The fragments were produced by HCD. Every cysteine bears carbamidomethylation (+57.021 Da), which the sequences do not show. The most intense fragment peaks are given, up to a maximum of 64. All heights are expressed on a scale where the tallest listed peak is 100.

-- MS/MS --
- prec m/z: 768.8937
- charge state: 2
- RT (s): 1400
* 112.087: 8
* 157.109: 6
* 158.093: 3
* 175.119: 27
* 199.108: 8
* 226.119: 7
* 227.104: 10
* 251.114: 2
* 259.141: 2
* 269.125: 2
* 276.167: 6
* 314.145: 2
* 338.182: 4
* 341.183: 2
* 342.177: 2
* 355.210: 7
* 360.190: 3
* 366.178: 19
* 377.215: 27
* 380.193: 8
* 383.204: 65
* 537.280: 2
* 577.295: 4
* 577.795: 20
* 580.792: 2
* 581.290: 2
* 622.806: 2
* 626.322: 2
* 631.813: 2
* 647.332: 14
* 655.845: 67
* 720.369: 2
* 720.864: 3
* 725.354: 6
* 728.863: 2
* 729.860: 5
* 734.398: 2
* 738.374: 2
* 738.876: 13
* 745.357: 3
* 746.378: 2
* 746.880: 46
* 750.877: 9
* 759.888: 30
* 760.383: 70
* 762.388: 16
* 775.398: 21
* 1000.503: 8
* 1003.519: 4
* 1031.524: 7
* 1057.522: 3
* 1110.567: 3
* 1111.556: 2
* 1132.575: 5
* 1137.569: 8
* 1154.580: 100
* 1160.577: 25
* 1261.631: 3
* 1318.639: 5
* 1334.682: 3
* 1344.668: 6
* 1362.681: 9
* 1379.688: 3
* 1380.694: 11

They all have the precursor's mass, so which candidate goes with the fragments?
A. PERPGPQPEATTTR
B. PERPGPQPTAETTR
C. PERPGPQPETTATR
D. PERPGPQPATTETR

B

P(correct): 0.99
Annotated peaks:
  175.119 y1
  276.167 y2
  377.215 y3
  577.295 y5
  775.398 y7
  1000.503 y9
  1057.522 y10
  1154.580 y11
  577.795 y11^2
  655.845 y12^2
  720.369 y13^2
  227.104 b2
  383.204 b3
  537.280 b5
  762.388 b7
  1031.524 b10
  1160.577 b11
  580.792 b11^2
  1261.631 b12
  1362.681 b13
  157.109 y1-H2O
  158.093 y1-NH3
  259.141 y2-NH3
  360.190 y3-NH3
  1137.569 y11-NH3
  647.332 y12-NH3^2
  366.178 b3-NH3
  745.357 b7-NH3
  622.806 b12-NH3^2
  1344.668 b13-H2O
  199.108 a2
  355.210 a3
  734.398 a7
  1132.575 a11
  1334.682 a13
  759.888 prec-H2O^2
  760.383 prec-NH3^2
  226.119 internal-PQ
  380.193 internal-PGPQ
  112.087 Imm-R-NH3
  581.290 b11^2 13C
  720.864 y13^2 13C